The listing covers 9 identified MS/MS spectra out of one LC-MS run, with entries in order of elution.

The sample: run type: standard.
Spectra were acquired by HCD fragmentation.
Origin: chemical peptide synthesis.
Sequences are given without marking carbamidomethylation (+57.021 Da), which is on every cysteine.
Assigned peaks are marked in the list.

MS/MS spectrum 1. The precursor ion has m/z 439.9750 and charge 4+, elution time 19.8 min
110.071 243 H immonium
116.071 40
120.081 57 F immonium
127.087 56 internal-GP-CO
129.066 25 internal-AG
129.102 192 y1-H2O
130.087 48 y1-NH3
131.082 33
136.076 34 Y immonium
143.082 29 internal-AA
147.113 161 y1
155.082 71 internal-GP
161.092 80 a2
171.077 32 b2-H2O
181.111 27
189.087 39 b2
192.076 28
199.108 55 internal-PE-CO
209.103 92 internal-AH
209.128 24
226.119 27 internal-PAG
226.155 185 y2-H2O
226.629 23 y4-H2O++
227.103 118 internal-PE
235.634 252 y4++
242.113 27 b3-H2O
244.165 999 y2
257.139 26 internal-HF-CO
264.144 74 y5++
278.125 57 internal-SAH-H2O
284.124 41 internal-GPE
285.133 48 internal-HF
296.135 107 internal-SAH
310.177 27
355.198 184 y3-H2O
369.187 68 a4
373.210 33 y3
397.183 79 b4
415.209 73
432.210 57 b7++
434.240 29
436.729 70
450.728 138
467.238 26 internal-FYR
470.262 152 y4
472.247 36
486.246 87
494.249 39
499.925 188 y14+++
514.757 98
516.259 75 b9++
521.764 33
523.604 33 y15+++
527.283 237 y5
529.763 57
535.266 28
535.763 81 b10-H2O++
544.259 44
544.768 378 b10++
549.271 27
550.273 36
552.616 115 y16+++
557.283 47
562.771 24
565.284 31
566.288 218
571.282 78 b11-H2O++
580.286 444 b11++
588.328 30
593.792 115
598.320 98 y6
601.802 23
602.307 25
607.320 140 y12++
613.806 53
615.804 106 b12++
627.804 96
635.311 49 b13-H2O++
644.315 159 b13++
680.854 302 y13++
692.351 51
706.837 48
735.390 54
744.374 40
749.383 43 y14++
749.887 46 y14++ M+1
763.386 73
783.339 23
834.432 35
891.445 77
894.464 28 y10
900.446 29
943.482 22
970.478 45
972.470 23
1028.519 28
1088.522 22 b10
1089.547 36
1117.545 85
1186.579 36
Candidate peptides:
* TSAHFYRPAGAAGPEPK	0.99
Formula: C79H117N23O23 | Backbone bonds with an ion: 14 of 16 | Observed mass: 1755.871 Da

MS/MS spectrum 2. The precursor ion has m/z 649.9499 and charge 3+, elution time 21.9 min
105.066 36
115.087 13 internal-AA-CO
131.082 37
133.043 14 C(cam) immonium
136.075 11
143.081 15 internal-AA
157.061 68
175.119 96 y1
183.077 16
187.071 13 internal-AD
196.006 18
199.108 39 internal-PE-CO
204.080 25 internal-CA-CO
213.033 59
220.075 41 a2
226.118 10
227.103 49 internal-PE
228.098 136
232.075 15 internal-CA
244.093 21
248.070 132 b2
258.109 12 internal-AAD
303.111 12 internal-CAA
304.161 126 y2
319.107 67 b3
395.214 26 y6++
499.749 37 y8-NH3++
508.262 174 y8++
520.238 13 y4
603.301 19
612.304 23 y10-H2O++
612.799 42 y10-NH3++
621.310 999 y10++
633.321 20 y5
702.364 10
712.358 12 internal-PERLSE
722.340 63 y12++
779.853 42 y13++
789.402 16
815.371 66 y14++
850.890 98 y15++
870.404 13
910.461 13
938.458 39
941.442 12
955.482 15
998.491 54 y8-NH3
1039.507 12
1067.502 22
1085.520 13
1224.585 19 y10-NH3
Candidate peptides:
* SCAADSDPEPERLSEER	0.99
Formula: C76H122N24O34S | Backbone bonds with an ion: 11 of 16 | Observed mass: 1946.828 Da

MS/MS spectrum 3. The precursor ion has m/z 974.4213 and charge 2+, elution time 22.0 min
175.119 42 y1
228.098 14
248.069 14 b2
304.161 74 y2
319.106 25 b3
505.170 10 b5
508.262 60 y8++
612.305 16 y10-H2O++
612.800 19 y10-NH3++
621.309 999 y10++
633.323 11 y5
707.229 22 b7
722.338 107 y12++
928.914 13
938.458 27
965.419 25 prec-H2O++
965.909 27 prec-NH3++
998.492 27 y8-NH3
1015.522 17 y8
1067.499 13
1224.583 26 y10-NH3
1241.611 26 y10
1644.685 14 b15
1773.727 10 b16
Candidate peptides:
* SCAADSDPEPERLSEER	0.99
Formula: C76H122N24O34S | Backbone bonds with an ion: 8 of 16 | Observed mass: 1946.828 Da

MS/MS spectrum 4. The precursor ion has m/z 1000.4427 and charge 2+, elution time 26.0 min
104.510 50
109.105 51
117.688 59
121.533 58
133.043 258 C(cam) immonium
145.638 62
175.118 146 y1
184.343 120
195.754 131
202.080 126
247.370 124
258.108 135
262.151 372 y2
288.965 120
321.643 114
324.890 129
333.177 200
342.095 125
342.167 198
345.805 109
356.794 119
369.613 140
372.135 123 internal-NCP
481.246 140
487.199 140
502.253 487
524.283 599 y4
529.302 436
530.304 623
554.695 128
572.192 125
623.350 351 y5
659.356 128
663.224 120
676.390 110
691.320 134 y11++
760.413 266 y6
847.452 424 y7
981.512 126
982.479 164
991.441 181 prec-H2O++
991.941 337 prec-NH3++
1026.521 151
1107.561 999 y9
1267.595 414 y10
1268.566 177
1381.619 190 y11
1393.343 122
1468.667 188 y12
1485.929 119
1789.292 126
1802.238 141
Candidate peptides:
* GICSNSNCPYSHVYVSR	0.99
Formula: C83H126N26O28S2 | Backbone bonds with an ion: 10 of 16 | Observed mass: 1998.871 Da

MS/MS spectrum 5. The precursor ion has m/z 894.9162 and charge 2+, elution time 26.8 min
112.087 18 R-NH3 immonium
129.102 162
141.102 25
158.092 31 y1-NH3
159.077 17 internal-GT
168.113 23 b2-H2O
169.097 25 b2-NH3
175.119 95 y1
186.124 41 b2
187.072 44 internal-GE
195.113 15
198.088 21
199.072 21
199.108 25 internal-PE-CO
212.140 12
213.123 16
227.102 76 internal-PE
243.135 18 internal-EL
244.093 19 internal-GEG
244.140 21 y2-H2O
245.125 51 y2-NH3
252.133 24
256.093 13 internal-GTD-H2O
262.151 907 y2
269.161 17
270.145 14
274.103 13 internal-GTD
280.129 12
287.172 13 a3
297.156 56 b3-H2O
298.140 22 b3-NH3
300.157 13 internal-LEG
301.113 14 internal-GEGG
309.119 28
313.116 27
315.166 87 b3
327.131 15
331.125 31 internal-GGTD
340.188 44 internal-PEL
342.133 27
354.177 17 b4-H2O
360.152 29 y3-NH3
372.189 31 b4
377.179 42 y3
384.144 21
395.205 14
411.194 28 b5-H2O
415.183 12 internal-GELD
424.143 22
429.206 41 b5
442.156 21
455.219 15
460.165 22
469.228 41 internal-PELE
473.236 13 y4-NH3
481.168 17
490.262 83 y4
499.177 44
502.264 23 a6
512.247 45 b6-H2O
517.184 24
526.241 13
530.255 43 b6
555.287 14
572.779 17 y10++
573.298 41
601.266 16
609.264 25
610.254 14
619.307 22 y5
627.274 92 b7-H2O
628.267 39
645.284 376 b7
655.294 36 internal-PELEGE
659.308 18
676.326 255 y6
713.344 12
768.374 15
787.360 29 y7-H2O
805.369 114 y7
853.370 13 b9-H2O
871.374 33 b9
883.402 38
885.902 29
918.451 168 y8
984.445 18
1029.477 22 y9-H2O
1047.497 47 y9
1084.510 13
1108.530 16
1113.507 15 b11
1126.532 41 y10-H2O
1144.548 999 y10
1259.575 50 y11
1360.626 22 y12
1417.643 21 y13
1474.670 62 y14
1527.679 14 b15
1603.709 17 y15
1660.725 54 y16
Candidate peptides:
* KGEGGTDPELEGELDSR	0.99
Formula: C72H117N21O32 | Backbone bonds with an ion: 16 of 16 | Observed mass: 1787.818 Da

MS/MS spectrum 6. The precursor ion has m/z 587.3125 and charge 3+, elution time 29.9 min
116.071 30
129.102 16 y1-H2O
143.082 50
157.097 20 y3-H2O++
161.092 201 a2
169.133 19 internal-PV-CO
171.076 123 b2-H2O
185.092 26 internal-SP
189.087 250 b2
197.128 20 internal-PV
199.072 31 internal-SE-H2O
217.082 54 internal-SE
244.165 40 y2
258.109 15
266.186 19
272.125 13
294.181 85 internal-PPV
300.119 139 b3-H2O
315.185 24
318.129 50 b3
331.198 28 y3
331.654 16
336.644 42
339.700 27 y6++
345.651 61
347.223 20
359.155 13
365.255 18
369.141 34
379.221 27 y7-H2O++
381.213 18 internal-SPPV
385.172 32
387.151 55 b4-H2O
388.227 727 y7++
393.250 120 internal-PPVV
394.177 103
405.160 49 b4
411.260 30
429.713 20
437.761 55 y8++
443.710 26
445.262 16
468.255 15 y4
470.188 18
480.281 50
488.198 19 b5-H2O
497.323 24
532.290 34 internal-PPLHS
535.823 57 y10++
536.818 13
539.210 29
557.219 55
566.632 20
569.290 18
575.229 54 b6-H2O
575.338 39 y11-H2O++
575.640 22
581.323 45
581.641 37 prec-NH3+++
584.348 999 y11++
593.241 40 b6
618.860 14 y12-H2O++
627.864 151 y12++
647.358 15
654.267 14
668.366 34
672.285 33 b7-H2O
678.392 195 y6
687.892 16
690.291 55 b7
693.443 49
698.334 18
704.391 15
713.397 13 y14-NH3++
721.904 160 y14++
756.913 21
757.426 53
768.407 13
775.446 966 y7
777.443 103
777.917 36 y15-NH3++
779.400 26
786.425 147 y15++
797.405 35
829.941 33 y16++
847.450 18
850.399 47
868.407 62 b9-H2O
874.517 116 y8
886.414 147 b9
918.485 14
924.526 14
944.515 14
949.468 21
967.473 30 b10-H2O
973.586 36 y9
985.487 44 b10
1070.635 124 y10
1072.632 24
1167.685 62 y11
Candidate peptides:
* TSESTSPPVVPPLHSPK	0.99
Formula: C78H126N20O26 | Backbone bonds with an ion: 14 of 16 | Observed mass: 1758.916 Da

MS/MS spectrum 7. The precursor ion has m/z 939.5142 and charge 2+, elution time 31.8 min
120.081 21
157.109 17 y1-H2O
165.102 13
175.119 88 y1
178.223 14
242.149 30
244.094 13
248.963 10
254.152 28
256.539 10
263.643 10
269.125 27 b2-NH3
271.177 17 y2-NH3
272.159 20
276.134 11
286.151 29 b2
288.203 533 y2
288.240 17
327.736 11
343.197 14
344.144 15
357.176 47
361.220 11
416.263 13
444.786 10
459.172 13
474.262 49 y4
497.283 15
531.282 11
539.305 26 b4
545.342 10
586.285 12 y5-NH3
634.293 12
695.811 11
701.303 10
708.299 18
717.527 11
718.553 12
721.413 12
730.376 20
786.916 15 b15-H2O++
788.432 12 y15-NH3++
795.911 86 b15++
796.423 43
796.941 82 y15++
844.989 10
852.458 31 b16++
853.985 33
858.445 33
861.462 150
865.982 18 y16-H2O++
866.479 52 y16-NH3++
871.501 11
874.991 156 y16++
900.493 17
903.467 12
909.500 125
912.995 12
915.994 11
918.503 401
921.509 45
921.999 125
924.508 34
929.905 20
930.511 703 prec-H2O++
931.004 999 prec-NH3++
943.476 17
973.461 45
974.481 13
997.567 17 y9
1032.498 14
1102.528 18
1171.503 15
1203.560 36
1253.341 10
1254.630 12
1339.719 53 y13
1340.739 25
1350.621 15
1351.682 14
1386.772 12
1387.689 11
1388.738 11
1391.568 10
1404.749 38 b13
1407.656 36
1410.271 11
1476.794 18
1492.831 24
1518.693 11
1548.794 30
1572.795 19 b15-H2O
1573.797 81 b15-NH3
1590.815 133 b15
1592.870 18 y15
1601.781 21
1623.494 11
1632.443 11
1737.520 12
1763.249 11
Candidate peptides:
* ERPRPASSPALLEADLR	0.90
Formula: C80H136N26O26 | Backbone bonds with an ion: 7 of 16 | Observed mass: 1877.014 Da

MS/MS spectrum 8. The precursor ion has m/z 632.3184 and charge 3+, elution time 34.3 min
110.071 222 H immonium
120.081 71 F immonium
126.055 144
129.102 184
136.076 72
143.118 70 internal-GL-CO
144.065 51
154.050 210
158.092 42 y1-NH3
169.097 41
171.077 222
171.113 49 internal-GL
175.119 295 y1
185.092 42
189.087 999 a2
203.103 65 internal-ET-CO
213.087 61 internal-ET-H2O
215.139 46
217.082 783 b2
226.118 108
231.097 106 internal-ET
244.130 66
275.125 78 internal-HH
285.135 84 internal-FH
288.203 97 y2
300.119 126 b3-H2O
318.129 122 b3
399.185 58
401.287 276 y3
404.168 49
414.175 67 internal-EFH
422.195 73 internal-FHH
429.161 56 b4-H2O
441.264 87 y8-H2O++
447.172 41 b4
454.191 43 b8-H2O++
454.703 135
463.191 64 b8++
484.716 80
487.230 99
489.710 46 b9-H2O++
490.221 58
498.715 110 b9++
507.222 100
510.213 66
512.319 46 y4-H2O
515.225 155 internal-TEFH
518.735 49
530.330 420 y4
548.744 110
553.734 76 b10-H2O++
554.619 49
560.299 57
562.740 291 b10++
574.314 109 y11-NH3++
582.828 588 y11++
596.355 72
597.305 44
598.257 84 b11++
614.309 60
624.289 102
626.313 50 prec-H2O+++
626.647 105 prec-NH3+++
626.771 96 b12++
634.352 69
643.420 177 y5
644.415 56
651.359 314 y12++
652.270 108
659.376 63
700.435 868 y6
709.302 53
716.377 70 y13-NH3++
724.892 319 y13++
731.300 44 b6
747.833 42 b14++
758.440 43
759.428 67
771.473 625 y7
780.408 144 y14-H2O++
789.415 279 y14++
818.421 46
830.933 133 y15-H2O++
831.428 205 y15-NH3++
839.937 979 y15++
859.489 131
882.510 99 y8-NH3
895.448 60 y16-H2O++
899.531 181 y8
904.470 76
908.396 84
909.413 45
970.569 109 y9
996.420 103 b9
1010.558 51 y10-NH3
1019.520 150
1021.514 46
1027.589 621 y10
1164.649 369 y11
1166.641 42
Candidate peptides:
* SETEFHHGAQAGLELLR	0.99
Formula: C82H127N25O27 | Backbone bonds with an ion: 15 of 16 | Observed mass: 1893.933 Da

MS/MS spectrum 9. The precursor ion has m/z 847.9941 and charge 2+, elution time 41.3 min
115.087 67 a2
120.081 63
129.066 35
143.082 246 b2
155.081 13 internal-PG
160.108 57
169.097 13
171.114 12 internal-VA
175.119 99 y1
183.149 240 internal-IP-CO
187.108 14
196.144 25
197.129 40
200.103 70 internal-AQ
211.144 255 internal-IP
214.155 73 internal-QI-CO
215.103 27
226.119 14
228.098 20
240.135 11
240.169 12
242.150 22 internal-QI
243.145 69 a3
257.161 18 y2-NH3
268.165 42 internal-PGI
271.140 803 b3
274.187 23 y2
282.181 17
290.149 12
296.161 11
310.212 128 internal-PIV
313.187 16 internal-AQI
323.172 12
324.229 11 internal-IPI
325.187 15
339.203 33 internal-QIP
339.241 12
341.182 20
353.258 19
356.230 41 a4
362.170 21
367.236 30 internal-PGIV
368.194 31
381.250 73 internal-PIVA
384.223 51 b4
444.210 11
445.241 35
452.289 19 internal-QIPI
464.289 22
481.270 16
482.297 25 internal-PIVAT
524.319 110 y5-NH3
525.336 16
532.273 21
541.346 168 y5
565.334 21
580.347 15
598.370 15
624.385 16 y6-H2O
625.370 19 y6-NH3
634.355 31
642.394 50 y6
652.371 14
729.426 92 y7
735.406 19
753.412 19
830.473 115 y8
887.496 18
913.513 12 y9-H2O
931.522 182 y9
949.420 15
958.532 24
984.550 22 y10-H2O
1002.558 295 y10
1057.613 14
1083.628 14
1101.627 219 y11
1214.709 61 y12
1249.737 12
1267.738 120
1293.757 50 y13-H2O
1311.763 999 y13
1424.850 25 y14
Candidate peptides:
* AAQIPIVATTSTPGIVR	0.99
Formula: C75H131N21O23 | Backbone bonds with an ion: 13 of 16 | Observed mass: 1693.974 Da